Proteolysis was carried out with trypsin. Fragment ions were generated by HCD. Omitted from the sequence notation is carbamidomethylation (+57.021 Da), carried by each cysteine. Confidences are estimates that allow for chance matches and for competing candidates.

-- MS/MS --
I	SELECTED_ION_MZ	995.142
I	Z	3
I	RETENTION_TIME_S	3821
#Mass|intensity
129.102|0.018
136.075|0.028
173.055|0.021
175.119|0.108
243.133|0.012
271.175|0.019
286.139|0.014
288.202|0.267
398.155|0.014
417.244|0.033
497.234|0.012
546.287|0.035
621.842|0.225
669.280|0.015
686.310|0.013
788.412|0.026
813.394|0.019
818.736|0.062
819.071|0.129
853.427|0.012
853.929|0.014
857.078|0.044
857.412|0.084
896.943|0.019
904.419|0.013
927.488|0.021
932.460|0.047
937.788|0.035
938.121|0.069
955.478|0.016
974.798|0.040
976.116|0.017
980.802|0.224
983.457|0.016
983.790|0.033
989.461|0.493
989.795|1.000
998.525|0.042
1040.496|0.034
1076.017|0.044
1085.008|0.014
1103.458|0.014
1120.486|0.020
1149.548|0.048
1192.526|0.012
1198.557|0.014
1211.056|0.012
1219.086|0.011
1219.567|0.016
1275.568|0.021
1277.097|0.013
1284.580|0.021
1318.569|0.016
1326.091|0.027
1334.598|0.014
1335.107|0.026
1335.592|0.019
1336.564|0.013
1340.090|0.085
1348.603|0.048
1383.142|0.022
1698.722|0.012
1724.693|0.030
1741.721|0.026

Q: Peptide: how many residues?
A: 25 amino acid residues.

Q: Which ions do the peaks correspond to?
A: 175.119: y1, 288.202: y2, 417.244: y3, 546.287: y4, 788.412: y6, 621.842: y10 2+, 853.427: y14 2+, 896.943: y15 2+, 932.460: y16 2+, 1040.496: y18 2+, 1076.017: y19 2+, 1149.548: y20 2+, 857.078: y22 3+, 937.788: y24 3+, 173.055: b1, 286.139: b2, 686.310: b5, 904.419: b7, 1120.486: b9, 1741.721: b15, 1219.567: b21 2+, 1348.603: b23 2+, 271.175: y2-NH3, 927.488: y7-NH3, 998.525: y8-NH3, 1219.086: y21-NH3 2+, 669.280: b5-NH3, 1103.458: b9-NH3, 1724.693: b15-NH3, 1211.056: b21-NH3 2+, 1275.568: b22-NH3 2+, 1340.090: b23-NH3 2+, 989.461: precursor-NH3 3+, 243.133: int. LE, 136.075: imm Y, 853.929: y14 2+ isotope, 857.412: y22 3+ isotope, 938.121: y24 3+ isotope, 989.795: precursor-NH3 3+ isotope

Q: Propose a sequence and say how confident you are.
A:
1. (+43.01)-ELEDRFASEASGYQDNIARLEEEIR (0.99)